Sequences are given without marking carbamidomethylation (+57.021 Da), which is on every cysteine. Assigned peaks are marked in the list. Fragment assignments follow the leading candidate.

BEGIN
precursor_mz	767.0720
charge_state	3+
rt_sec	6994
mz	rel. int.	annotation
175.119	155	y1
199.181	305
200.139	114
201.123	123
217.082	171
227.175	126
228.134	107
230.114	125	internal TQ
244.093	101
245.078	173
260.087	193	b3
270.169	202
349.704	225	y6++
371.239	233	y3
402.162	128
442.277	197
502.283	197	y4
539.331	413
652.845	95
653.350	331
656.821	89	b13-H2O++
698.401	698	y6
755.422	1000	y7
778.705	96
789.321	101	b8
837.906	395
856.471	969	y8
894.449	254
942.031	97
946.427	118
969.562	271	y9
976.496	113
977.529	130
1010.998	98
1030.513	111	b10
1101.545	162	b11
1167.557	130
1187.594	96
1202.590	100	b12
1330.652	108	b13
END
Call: GDSSAEELKLATQLTGPVMPVR, 0.99
Molecular formula: C98H167N27O34S | Calculated monoisotopic mass: 2298.1889 Da | Share of listed intensity explained: 54% | Cleavages seen: 12 of 21 | Stretches of unproven order: G1-S3, S4-L8, K9-L10, P17-V18, P20-V21

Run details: Sample origin: Homo sapiens. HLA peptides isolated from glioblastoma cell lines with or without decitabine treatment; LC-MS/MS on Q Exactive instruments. Sample conditions: material: glioblastoma cell line cells. Fragmented using HCD.